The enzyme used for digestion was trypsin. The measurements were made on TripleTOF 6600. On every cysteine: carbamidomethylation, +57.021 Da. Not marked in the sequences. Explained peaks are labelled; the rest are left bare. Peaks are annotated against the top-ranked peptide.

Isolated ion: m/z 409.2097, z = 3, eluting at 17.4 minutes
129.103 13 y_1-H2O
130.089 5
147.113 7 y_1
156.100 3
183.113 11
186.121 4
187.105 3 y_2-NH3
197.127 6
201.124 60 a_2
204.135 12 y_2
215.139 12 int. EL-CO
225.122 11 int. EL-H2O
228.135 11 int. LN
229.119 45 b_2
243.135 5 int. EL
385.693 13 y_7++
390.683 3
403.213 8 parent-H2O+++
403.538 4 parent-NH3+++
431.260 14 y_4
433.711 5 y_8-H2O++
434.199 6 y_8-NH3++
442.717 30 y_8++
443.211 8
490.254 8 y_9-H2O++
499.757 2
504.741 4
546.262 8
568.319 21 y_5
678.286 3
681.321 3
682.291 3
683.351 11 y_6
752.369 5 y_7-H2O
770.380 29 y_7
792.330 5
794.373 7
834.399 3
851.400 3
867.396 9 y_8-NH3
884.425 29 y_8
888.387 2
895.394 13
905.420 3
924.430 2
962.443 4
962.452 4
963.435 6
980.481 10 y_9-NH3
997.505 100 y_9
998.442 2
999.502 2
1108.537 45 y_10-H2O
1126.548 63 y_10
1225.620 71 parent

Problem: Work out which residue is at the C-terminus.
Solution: K = lysine.

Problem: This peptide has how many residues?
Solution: Residues: 11.

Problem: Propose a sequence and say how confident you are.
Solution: VELNSDHNLGK, 99%

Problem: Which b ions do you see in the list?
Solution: b2.

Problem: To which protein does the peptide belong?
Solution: Histidine--tRNA ligase, cytoplasmic (LOC101510920, A0A1S2Y2D5), residues 223 to 233.

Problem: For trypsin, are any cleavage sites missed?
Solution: No site was missed.